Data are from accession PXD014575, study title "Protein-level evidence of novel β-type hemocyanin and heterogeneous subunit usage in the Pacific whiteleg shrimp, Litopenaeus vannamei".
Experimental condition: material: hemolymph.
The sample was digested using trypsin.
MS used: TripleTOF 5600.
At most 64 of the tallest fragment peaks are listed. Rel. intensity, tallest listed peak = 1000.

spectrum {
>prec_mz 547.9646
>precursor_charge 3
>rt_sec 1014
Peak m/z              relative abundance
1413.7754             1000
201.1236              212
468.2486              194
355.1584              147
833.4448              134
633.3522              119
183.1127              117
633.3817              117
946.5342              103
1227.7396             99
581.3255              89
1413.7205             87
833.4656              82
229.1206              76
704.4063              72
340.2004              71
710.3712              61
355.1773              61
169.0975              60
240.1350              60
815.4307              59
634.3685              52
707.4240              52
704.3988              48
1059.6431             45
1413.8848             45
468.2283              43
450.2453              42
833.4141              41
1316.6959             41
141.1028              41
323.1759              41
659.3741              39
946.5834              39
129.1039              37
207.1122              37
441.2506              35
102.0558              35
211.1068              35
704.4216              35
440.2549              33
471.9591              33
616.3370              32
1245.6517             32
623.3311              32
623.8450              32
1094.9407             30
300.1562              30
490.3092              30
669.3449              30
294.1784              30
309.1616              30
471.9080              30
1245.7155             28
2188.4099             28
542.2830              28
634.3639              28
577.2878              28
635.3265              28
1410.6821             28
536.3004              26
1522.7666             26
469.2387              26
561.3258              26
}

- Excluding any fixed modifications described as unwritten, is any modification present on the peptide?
  Negative.

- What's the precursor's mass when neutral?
  The neutral mass is 1640.872 Da, from (m/z − 1.00728) × 3.

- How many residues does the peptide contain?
  A total of 15 residues.

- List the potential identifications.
  - EVPAADLIEAPNKFK - 0.99

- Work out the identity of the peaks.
  102.0558 = a1, 141.1028 = int. PA-CO, 169.0975 = int. PA, 201.1236 = a2, 211.1068 = b2-H2O, 229.1206 = b2, 240.1350 = int. PAA, 294.1784 = y2, 300.1562 = int. ADL, 340.2004 = int. PNK, 355.1584 = int. PAAD, 468.2486 = b5, 542.2830 = prec-NH3(3+), 581.3255 = int. PAADLI, 616.3370 = y5-NH3, 633.3817 = y5, 704.4063 = y6, 815.4307 = y7-H2O, 833.4448 = y7, 946.5342 = y8, 1316.6959 = y12, 1413.7754 = y13

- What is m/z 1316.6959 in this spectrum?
  m/z 1316.6959 corresponds to y12, i.e. the last 12 residues (AADLIEAPNKFK), charge 1+.

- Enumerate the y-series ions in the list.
  y2, y5, y6, y7, y8, y12 and y13.

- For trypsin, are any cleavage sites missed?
  Cleavage was missed after K13, for a total of 1.